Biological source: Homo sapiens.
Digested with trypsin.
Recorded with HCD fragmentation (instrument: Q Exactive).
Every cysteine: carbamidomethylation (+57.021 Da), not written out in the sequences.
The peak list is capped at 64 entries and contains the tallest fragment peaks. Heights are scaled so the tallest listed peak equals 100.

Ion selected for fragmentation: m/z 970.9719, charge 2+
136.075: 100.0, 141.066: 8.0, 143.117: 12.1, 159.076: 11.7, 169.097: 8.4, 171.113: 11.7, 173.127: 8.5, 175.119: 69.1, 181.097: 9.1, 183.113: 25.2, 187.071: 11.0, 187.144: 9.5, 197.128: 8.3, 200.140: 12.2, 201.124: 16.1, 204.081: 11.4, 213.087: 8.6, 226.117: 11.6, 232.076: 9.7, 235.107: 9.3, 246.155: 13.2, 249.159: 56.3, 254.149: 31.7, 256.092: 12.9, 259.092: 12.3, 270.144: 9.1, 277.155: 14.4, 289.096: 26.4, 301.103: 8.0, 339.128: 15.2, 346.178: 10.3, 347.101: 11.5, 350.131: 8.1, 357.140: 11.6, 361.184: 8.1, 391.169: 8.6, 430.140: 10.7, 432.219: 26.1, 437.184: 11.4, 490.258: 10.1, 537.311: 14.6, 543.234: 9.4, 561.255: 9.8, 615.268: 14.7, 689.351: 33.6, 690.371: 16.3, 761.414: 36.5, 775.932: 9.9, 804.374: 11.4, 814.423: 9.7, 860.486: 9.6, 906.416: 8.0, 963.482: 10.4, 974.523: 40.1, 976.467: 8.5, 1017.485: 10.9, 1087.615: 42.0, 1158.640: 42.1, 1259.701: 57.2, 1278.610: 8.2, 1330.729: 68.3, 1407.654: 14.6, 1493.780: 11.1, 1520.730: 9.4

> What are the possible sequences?
- DACTYATALNVASLSVER [high]

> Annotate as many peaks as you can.
immonium Y = 136.075, internal VA-CO = 143.117, a2+ = 159.076, internal VA = 171.113, internal SL-CO = 173.127, y1+ = 175.119, internal SL-H2O = 183.113, b2+ = 187.071, internal SL = 201.124, internal AC-CO = 204.081, internal AC = 232.076, internal YA = 235.107, b3+ = 347.101, b4-H2O+ = 430.140, y4+ = 490.258, y6+ = 690.371, y7+ = 761.414, y8+ = 860.486, y9+ = 974.523, y10+ = 1087.615, y11+ = 1158.640, y12+ = 1259.701, y13+ = 1330.729, y14+ = 1493.780, b15-H2O+ = 1520.730

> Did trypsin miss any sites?
No site was missed.

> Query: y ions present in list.
y1, y4, y6, y7, y8, y9, y10, y11, y12, y13 and y14.

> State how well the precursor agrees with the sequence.
Calc. m/z 970.9727, error -0.9 ppm.